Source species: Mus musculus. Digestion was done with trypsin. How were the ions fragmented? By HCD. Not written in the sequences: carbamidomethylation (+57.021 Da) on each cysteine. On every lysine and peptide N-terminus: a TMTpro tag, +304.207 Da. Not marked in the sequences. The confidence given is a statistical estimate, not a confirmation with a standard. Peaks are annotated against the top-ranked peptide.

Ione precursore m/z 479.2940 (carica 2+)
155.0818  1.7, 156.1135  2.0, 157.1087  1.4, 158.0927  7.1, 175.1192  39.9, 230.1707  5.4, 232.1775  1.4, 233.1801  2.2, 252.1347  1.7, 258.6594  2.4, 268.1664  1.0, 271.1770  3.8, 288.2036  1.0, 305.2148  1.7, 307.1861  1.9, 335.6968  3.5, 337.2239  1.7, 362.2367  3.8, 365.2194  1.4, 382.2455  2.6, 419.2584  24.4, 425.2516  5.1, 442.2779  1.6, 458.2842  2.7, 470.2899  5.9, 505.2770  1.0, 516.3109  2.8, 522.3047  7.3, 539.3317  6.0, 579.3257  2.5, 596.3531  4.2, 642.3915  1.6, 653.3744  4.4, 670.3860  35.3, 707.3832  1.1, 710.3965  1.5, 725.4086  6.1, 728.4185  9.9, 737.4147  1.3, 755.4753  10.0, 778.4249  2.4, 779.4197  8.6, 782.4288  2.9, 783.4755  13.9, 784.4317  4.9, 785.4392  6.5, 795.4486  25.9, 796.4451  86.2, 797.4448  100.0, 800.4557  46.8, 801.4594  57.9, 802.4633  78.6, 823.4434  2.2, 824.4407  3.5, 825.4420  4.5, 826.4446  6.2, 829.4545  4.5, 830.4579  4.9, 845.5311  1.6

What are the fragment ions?
y1 +R 175.1192
y2 +L 288.2036
y4 +PG 442.2779
y5 +P 539.3317
y6 +G 596.3531
b1 +G 362.2367
b2 +G 419.2584
b3 +P 516.3109
b5 +PG 670.3860
b6 +L 783.4755
y1-H2O 157.1087
y1-NH3 158.0927
y2-NH3 271.1770
y4-NH3 425.2516
y5-NH3 522.3047
y6-NH3 579.3257
a5 642.3915
a6 755.4753
precursor-H2O++ 470.2899
internal-GPP 252.1347
internal-PGL 268.1664
internal-PPGL 365.2194
tag ion 305.2148

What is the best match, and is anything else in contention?
GGPPGLR - very likely

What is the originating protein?
Immunoglobulin superfamily member 8 (Igsf8, Q8R366), residues 466 to 472.

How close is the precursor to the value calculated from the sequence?
From the calculated m/z, 479.2937, an error of +0.7 ppm follows.

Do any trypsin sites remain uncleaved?
None.

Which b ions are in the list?
b1, b2, b3, b5 and b6.